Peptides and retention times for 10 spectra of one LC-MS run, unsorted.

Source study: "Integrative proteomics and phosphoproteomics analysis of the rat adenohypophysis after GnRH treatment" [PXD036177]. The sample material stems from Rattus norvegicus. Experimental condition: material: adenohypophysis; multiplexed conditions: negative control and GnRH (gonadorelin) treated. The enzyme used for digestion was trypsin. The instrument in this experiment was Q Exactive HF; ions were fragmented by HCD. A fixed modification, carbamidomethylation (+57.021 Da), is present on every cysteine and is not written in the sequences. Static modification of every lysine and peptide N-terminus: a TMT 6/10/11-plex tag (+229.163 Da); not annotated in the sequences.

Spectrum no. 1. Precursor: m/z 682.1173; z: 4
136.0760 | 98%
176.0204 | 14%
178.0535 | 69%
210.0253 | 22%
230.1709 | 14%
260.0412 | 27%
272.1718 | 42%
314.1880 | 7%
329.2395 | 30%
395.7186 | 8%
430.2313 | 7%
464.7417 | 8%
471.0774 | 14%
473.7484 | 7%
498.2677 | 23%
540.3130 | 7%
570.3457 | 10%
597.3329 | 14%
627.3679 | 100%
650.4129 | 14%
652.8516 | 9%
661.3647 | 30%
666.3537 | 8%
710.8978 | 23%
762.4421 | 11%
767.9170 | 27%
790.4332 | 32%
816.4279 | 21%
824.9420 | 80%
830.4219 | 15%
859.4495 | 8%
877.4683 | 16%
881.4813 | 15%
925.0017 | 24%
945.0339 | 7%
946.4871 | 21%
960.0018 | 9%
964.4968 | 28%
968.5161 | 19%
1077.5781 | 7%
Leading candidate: VPSGGYSSINNVQNSHKPEPR 99%
Annotation:
- y2, 272.1718
- y4, 498.2677
- y7(2+), 540.3130
- y8(2+), 597.3329
- y9(2+), 661.3647
- y10(2+), 710.8978
- y11(2+), 767.9170
- y12(2+), 824.9420
- y13(2+), 881.4813
- y14(2+), 925.0017
- y15(2+), 968.5161
- b1, 329.2395
- b4, 570.3457
- b5, 627.3679
- b6, 790.4332
- b7, 877.4683
- b8, 964.4968
- b9, 1077.5781
- y9-NH3(2+), 652.8516
- y12-NH3(2+), 816.4279
- y15-NH3(2+), 960.0018
- b7-H2O, 859.4495
- b8-H2O, 946.4871
- a6, 762.4421
- imm. Y, 136.0760
- intact tag, 230.1709
Eluted at 25.1 min

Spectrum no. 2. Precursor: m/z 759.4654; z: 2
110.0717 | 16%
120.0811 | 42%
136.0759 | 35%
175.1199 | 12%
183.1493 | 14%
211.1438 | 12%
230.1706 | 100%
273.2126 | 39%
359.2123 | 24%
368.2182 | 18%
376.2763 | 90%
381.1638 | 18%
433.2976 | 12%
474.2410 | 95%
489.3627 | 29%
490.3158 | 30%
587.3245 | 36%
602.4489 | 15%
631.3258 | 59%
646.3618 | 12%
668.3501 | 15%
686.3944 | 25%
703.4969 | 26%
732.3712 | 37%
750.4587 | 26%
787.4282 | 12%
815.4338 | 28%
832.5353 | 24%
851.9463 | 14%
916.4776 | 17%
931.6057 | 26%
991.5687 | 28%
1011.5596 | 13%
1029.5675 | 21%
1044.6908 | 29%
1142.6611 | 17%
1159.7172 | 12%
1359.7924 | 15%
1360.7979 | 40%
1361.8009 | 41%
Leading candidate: EDIVETLLK 99%
Annotation:
- y1, 376.2763
- y2, 489.3627
- y3, 602.4489
- y4, 703.4969
- y5, 832.5353
- y6, 931.6057
- y7, 1044.6908
- y8, 1159.7172
- b1, 359.2123
- b2, 474.2410
- b3, 587.3245
- b4, 686.3944
- b5, 815.4338
- b6, 916.4776
- b7, 1029.5675
- b8, 1142.6611
- b7-H2O, 1011.5596
- prec-H2O(2+), 750.4587
- intact tag, 230.1706
Eluted at 49.6 min

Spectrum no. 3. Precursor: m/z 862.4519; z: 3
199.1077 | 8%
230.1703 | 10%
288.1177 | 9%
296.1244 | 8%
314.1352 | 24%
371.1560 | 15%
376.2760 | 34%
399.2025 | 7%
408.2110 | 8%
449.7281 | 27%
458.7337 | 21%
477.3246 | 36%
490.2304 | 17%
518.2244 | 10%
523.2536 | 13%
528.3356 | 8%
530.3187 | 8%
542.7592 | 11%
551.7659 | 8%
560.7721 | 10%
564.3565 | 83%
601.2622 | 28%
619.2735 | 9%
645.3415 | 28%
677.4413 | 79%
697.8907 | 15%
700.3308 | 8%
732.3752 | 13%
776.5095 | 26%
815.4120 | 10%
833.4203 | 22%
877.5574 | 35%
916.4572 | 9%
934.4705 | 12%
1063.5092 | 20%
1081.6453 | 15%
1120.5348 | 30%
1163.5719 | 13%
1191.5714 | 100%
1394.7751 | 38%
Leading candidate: AASADSTTEGAPTDGFTVLSTK 99%
Annotation:
- y1, 376.2760
- y2, 477.3246
- y3, 564.3565
- y4, 677.4413
- y5, 776.5095
- y6, 877.5574
- y8, 1081.6453
- y11, 1394.7751
- y11(2+), 697.8907
- b4, 530.3187
- b5, 645.3415
- b6, 732.3752
- b7, 833.4203
- b8, 934.4705
- b9, 1063.5092
- b10, 1120.5348
- b11, 1191.5714
- b7-H2O, 815.4120
- b8-H2O, 916.4572
- a11, 1163.5719
- internal-PT, 199.1077
- internal-TEG, 288.1177
- internal-PTD-H2O, 296.1244
- internal-PTD, 314.1352
- internal-PTDG, 371.1560
- internal-PTDGF, 518.2244
- internal-PTDGFT, 619.2735
- intact tag, 230.1703
Eluted at 43.5 min

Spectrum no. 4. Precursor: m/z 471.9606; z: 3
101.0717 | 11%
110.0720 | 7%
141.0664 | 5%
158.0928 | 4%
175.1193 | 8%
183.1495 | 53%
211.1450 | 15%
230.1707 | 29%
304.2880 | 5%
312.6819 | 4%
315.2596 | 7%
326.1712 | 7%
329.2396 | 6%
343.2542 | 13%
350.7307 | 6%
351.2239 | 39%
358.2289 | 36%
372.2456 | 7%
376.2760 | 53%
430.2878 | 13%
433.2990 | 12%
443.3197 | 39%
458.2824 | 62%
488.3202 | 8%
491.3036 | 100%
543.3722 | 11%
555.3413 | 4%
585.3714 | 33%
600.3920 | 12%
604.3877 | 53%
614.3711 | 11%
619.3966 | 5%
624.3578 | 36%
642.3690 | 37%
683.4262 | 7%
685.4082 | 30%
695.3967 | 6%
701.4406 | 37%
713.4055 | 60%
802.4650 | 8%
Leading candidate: VTLGTQPTVLR 99%
Annotation:
- y1, 175.1193
- y4, 488.3202
- y5, 585.3714
- b1, 329.2396
- b2, 430.2878
- b3, 543.3722
- b4, 600.3920
- b5, 701.4406
- y1-NH3, 158.0928
- b5-H2O, 683.4262
- imm. Q, 101.0717
- intact tag, 230.1707
Eluted at 37.1 min

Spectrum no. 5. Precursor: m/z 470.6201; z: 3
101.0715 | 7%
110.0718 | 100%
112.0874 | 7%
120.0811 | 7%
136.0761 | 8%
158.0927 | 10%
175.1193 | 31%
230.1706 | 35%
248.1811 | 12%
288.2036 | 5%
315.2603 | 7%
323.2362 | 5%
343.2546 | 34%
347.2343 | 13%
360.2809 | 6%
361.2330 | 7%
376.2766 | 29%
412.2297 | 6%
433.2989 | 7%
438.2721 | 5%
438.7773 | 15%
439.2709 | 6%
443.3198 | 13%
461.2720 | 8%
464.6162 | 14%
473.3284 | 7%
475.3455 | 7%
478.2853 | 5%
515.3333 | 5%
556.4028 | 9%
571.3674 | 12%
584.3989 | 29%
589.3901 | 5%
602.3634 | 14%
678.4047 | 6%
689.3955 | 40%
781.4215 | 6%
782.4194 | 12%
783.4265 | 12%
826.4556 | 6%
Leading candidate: IQLHSSQVLR 99%
Annotation:
- y1, 175.1193
- y2, 288.2036
- y4, 515.3333
- y5, 602.3634
- y6, 689.3955
- y7, 826.4556
- b1, 343.2546
- b3, 584.3989
- b4(2+), 361.2330
- y1-NH3, 158.0927
- y8-H2O(2+), 461.2720
- a1, 315.2603
- a2, 443.3198
- a3, 556.4028
- prec-H2O(3+), 464.6162
- imm. Q, 101.0715
- imm. H, 110.0718
- imm. R-NH3, 112.0874
- intact tag, 230.1706
Eluted at 27.2 min

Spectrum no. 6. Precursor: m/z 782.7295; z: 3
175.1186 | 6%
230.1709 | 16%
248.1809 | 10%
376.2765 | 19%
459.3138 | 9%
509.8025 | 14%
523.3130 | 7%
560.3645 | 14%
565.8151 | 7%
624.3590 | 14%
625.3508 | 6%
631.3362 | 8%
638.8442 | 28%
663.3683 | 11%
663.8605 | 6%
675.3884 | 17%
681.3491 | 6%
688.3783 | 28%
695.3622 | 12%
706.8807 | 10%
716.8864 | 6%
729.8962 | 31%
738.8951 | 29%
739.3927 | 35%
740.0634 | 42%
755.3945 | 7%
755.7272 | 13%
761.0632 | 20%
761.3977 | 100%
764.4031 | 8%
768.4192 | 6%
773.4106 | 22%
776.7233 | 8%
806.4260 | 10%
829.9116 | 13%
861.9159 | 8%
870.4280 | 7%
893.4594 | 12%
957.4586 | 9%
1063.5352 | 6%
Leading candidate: GRPM[Oxidation]VISSGMQSMDTM[Oxidation]K 95%; else GRPMVISSGM[Oxidation]QSMDTM[Oxidation]K 5%
Too few site-determining ions to place the modification firmly.
Annotation under the best match:
- y1, 376.2765
- y2, 523.3130
- y3, 624.3590
- y4, 739.3927
- y5, 870.4280
- y6, 957.4586
- b9(2+), 565.8151
- b10(2+), 631.3362
- b11(2+), 695.3622
- b14(2+), 861.9159
- y2-CH4SO, 459.3138
- y3-CH4SO, 560.3645
- y4-CH4SO, 675.3884
- y5-CH4SO, 806.4260
- y6-CH4SO, 893.4594
- prec-CH4SO(3+), 761.3977
- prec-H2O(3+), 776.7233
- intact tag, 230.1709
Eluted at 28.8 min

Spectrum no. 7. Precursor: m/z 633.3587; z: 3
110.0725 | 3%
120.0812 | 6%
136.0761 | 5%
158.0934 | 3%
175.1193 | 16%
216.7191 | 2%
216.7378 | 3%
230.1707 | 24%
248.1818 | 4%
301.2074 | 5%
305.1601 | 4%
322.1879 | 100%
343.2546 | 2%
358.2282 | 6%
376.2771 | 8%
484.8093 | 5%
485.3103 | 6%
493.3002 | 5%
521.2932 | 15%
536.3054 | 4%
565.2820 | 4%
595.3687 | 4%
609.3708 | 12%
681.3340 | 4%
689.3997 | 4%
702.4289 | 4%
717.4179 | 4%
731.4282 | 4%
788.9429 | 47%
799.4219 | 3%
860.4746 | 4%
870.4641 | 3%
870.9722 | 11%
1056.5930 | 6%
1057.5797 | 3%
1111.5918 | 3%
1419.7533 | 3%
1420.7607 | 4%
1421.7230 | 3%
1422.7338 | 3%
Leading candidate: AGYPLEKPFDFR 99%
Annotation:
- y1, 175.1193
- y2, 322.1879
- y5, 681.3340
- y9(2+), 689.3997
- y11(2+), 799.4219
- b1, 301.2074
- b2, 358.2282
- b3, 521.2932
- b5, 731.4282
- b6, 860.4746
- b7(2+), 609.3708
- b10(2+), 788.9429
- y1-NH3, 158.0934
- y2-NH3, 305.1601
- a3, 493.3002
- internal-KPFD, 717.4179
- imm. F, 120.0812
- imm. Y, 136.0761
- intact tag, 230.1707
Eluted at 44.6 min

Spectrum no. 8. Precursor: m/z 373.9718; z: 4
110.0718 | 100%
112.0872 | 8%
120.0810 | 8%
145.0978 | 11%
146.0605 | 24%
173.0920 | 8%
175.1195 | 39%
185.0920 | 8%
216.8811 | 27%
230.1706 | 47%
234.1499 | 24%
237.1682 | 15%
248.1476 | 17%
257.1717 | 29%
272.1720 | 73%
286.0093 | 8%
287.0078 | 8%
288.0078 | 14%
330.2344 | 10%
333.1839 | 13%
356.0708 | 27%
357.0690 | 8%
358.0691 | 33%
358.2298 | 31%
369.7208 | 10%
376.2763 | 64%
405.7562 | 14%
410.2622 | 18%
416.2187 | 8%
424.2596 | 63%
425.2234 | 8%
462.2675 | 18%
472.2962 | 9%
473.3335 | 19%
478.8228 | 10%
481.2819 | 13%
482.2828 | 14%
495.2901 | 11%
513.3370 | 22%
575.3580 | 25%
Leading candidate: GAHTSPSLHK 99%
Annotation:
- y1, 376.2763
- y2, 513.3370
- y2(2+), 257.1717
- y5(2+), 405.7562
- b2, 358.2298
- b3, 495.2901
- b3(2+), 248.1476
- b5-H2O(2+), 333.1839
- b7-H2O(2+), 425.2234
- a2, 330.2344
- imm. H, 110.0718
- intact tag, 230.1706
Eluted at 12.8 min

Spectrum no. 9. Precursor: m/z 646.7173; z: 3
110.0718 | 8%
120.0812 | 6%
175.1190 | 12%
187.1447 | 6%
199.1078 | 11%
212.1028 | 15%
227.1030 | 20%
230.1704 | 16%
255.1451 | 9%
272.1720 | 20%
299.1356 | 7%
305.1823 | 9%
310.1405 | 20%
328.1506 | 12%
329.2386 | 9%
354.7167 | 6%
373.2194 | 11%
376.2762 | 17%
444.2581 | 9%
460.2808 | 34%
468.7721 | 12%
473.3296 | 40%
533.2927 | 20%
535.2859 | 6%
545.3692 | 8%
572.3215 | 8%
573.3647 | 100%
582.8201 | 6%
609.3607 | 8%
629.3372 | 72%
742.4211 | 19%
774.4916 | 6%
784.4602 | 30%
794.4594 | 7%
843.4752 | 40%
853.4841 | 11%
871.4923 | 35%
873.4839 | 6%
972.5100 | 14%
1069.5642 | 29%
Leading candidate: ELHVVEEVSTLPK 99%
Annotation:
- y1, 376.2762
- y2, 473.3296
- y5, 774.4916
- b3, 609.3607
- b3(2+), 305.1823
- b4(2+), 354.7167
- b6(2+), 468.7721
- b7(2+), 533.2927
- imm. H, 110.0718
- intact tag, 230.1704
Likely co-fragmented peptide: VMLPNSPETLGQATPR [z=3] - y1 175.1190, y2 272.1720, y3 373.2194, y4 444.2581, b2 460.2808, b3 573.3647, y6 629.3372, y7 742.4211, b5 784.4602, y8 843.4752, b6 871.4923, y9 972.5100, y10 1069.5642
Eluted at 42.1 min

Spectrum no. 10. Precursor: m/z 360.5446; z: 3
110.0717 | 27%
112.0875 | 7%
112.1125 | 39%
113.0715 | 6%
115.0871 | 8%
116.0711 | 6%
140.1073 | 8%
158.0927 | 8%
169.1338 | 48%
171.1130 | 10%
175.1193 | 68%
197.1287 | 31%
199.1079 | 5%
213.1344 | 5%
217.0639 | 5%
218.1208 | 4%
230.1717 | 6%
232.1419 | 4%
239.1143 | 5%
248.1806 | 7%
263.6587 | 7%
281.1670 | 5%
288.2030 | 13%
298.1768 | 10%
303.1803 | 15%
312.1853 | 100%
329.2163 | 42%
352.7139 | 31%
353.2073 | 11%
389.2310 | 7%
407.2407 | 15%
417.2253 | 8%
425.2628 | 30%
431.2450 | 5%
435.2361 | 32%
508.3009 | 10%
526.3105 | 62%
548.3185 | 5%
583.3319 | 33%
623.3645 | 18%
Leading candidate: GAAPPPGAGR 95%
Annotation:
- y1, 175.1193
- y2, 232.1419
- y3, 303.1803
- b4, 526.3105
- b5, 623.3645
- y1-NH3, 158.0927
- b4-H2O, 508.3009
- imm. R-NH3, 112.0875
- intact tag, 230.1717
Eluted at 9.2 min